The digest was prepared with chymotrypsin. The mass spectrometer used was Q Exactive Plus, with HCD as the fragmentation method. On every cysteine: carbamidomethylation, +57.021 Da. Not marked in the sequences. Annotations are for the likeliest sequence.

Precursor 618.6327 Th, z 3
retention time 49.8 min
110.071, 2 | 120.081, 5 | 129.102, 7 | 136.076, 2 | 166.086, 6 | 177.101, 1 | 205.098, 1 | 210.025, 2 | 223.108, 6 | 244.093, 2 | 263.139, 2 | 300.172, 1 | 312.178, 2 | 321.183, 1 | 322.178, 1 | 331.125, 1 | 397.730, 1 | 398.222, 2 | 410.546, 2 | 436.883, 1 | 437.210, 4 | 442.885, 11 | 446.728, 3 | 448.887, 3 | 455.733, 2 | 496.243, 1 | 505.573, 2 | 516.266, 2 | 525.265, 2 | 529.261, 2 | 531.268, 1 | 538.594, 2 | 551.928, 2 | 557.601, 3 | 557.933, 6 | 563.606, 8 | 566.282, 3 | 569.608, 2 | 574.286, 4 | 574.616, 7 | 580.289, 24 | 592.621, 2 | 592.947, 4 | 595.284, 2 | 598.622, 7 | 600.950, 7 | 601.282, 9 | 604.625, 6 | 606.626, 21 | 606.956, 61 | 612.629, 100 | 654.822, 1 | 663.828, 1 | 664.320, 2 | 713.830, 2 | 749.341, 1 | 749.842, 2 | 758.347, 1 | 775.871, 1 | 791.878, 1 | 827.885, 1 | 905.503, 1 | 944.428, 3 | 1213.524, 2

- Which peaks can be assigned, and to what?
  166.086 (y_1), 223.108 (y_2), 322.178 (y_3), 944.428 (y_8), 1213.524 (y_11), 713.830 (y_13^2+), 791.878 (y_14^2+), 580.289 (y_15^3+), 321.183 (b_5^2+), 398.222 (b_7^2+), 455.733 (b_8^2+), 205.098 (y_2-18), 312.178 (b_5-18^2+), 446.728 (b_8-18^2+), 663.828 (b_11-18^2+), 664.320 (b_11-17^2+), 758.347 (b_13-17^2+), 612.629 (p-18^3+), 120.081 (imm. F), 136.076 (imm. Y)

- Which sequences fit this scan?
  #1 DRRGRPGDRYDGMVGF | 99%